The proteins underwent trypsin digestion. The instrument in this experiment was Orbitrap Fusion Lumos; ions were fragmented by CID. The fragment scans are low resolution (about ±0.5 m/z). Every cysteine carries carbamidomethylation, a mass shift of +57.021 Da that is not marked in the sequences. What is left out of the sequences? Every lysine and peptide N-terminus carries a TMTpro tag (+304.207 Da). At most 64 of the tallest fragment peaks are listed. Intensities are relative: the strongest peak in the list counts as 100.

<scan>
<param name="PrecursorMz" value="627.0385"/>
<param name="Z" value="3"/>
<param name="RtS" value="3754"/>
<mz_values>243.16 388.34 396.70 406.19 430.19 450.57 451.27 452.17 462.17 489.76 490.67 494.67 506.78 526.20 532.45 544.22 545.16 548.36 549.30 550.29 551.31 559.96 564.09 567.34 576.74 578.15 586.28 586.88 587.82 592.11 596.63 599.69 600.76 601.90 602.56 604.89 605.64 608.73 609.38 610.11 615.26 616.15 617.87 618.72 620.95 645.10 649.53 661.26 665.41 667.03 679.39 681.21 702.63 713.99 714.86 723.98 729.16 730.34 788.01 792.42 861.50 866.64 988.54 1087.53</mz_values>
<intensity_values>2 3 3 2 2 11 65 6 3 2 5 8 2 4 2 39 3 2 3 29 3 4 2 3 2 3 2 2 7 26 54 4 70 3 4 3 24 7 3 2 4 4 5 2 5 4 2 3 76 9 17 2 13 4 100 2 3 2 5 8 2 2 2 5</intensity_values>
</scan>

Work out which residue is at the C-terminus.
Residue: lysine (K).

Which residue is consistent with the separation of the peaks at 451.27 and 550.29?
Gap of 99.02 observed, consistent with residue mass 99.07 for valine (V).

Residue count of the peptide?
It contains 11 residues.

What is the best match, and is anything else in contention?
TPVQEEVIEVK
Certainty: secure

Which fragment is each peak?
y4^2+ 396.70, b1 406.19, y1 451.27, y1 M+1 452.17, b6^2+ 494.67, b7^2+ 544.22, y2 550.29, y2 M+1 551.31, b8-H2O^2+ 592.11, b8^2+ 600.76, b9^2+ 665.41, y3 679.39, b10^2+ 714.86, y4 792.42, b6 988.54, b7 1087.53

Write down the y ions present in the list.
y1, y2, y3 and y4.